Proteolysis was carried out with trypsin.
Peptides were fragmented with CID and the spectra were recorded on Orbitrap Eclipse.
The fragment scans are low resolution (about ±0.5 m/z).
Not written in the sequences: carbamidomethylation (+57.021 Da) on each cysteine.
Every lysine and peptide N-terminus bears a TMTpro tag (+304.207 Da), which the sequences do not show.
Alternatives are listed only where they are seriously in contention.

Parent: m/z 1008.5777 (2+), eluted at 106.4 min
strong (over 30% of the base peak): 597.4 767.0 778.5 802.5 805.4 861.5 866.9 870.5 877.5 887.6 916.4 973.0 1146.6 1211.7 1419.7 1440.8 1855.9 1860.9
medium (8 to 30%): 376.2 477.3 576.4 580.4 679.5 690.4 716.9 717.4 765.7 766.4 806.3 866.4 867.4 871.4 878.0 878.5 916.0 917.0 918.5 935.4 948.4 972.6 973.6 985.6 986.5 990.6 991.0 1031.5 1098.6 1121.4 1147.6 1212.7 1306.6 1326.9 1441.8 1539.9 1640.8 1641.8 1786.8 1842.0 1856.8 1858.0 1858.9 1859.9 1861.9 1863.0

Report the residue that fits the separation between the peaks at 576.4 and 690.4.
Observed difference: 114.0. Matching residue: asparagine (N). Residue mass: 114.0.

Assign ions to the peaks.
[(870.5, "y(7)"), (1211.7, "y(10)"), (1146.6, "b(8)"), (805.4, "b(5)"), (1440.8, "y(12)"), (597.4, "y(5)"), (1419.7, "b(10)"), (1640.8, "y(14)"), (918.5, "b(6)"), (871.4, "y(7) M+1"), (1441.8, "y(12) M+1"), (1212.7, "y(10) M+1"), (1539.9, "y(13)"), (1147.6, "b(8) M+1"), (985.6, "y(8)"), (1306.6, "b(9)"), (1031.5, "b(7)"), (1098.6, "y(9)"), (376.2, "b(1)"), (580.4, "y(5)-NH3"), (1641.8, "y(14) M+1"), (576.4, "b(3)"), (1842.0, "b(14)"), (477.3, "b(2)"), (690.4, "b(4)"), (806.3, "b(5) M+1")]

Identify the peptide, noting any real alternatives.
ATVNDLLDCIPLLVR [0.99]

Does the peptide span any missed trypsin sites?
Missed cleavages: none.